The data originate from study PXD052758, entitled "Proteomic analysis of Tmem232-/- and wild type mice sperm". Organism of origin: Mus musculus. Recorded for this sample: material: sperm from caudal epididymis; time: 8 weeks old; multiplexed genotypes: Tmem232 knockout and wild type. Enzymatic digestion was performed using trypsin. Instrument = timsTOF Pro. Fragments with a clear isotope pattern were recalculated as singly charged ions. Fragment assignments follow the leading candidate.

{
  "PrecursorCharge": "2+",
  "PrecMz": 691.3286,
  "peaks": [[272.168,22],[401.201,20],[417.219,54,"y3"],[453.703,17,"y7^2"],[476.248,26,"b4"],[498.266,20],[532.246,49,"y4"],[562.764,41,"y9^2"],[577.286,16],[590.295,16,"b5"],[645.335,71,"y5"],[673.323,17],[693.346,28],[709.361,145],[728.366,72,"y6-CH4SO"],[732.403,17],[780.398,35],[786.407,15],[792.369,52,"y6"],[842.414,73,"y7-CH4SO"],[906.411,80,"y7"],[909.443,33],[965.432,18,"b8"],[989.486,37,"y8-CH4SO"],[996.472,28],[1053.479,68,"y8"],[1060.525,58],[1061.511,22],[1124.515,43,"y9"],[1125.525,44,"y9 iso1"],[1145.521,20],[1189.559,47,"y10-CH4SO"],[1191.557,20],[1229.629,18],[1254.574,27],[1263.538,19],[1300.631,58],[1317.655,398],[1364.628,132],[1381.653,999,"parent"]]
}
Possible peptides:
  KEAFNM[Oxidation]IDQNR: 99%
Modifications: oxidation on M6
Theoretical neutral mass: 1380.6456 Da
Cleavages seen: 7 of 10
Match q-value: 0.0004
Cleavage: one end was not made by the enzyme
Stretches of unproven order: K1-E2, Q9-R11